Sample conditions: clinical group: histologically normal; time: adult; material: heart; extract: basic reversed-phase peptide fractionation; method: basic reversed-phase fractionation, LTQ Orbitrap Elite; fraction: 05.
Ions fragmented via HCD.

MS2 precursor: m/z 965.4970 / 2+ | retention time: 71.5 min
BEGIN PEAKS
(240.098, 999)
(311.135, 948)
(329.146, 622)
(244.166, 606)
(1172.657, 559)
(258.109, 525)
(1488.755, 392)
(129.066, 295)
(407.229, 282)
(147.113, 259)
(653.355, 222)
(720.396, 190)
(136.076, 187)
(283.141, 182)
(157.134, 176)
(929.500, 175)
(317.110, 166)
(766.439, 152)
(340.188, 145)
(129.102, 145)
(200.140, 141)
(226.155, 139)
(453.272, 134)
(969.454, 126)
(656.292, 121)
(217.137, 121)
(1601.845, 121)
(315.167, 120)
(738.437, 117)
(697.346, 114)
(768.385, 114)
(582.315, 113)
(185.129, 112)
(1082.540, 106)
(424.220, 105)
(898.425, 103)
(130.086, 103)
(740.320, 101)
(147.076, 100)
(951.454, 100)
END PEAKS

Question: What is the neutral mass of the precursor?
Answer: 1928.979 Da. Working: subtract the proton mass 1.00728 from the m/z, then multiply by 2.

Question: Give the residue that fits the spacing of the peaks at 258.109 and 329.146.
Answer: The step is 71.037; alanine (A) has residue mass 71.037 and matches it.

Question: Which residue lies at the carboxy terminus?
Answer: The residue is lysine (K).

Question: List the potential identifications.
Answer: EQAISNDPELLEALYPK
Estimated confidence: very strong

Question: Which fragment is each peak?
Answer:
240.098: b2-H2O
311.135: b3-H2O
329.146: b3
244.166: y2
1172.657: y10
258.109: b2
1488.755: y13
407.229: y3
147.113: y1
653.355: int(PELLEA)
720.396: y6
136.076: immonium Y
157.134: int(AI-CO)
317.110: int(SND)
340.188: int(PEL)
129.102: y1-H2O
226.155: y2-H2O
453.272: int(PELL)
1601.845: y14
315.167: int(ISN)
582.315: int(PELLE)
185.129: int(AI)
424.220: b4-H2O
130.086: y1-NH3
740.320: b7-H2O